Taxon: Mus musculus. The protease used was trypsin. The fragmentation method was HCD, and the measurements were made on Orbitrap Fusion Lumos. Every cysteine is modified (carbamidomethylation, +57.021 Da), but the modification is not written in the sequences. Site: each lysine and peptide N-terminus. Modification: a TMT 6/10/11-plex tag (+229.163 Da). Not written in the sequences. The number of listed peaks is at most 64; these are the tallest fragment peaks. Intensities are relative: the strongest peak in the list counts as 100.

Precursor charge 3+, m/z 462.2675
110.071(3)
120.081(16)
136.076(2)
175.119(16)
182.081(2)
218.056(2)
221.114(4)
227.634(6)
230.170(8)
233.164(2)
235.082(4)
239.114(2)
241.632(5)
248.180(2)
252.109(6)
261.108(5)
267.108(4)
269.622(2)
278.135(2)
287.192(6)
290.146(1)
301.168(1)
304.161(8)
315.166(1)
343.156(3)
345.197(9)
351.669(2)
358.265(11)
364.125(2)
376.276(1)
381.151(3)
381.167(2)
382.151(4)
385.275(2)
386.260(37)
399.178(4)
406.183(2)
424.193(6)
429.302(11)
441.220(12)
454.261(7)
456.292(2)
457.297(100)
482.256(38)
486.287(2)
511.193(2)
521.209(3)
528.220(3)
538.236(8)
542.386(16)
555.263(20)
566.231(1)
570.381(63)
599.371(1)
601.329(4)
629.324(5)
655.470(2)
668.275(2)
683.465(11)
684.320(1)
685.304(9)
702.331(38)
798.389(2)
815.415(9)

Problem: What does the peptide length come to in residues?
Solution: A total of 10 residues.

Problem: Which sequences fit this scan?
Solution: GVALIFNHER
Confidence: 99%

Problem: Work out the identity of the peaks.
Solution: {"110.07": "immonium H", "120.08": "immonium F", "175.12": "y1", "221.11": "y3++", "230.17": "tag ion", "239.11": "internal HE-CO", "252.11": "internal NH", "267.11": "internal HE", "269.62": "y4-NH3++", "278.14": "y4++", "287.19": "b1", "304.16": "y2", "343.16": "y5-NH3++", "351.67": "y5++", "358.27": "a2", "381.15": "internal NHE", "386.26": "b2", "399.18": "internal FNH", "424.19": "y3-NH3", "429.30": "a3", "441.22": "y3", "457.30": "b3", "528.22": "internal FNHE", "538.24": "y4-NH3", "542.39": "a4", "555.26": "y4", "570.38": "b4", "655.47": "a5", "683.47": "b5", "684.32": "y5-H2O", "685.30": "y5-NH3", "702.33": "y5", "798.39": "y6-NH3", "815.42": "y6"}

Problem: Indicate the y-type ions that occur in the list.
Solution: y1, y2, y3, y4, y5 and y6.